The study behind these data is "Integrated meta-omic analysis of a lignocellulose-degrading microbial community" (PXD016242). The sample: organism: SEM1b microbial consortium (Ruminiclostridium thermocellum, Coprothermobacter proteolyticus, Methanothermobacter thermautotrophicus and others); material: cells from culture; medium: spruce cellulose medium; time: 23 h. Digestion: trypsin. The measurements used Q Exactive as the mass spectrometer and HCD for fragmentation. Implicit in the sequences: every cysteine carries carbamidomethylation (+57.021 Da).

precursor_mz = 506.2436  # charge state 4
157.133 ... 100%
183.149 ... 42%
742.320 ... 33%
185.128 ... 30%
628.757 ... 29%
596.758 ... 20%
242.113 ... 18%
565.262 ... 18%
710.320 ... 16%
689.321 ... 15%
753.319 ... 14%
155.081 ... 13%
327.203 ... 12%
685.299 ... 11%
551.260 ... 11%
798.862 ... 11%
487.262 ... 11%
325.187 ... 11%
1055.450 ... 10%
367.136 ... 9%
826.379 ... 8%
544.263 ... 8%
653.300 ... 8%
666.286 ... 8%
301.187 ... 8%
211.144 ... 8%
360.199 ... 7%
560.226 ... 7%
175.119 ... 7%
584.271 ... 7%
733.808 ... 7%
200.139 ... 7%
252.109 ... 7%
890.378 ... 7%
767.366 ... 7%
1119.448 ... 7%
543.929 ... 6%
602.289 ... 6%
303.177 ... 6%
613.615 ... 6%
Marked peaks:
m/z 175.119: y1 +R
m/z 303.177: y3 +GA
m/z 551.260: y5 +TM[+15.9949]
m/z 666.286: y6 +D
m/z 753.319: y7 +S
m/z 890.378: y8 +H
m/z 1119.448: y10 +ND
m/z 560.226: y10^2
m/z 628.757: y11^2 +H
m/z 685.299: y12^2 +I
m/z 742.320: y13^2 +N
m/z 798.862: y14^2 +I
m/z 565.262: y15^3 +P
m/z 584.271: y16^3 +G
m/z 185.128: b2 +AL
m/z 487.262: y5-64
m/z 602.289: y6-64
m/z 689.321: y7-64
m/z 826.379: y8-64
m/z 1055.450: y10-64
m/z 596.758: y11-64^2
m/z 653.300: y12-64^2
m/z 710.320: y13-64^2
m/z 733.808: y13-17^2
m/z 157.133: a2
m/z 155.081: int(GP)
m/z 183.149: int(PI-28)
m/z 211.144: int(PI)
m/z 242.113: int(SGP)
m/z 252.109: int(HN)
m/z 325.187: int(PIN)
m/z 367.136: int(HND)
First choice: ALSGPINIHNDHSDTM[+15.9949]GAR
Reliability: very high, 99%
Calculated mass: 2020.9385 Da
Mass error: +3.4 ppm
Backbone bonds with an ion: 14 of 18
Protein's organism: Acetivibrio thermocellus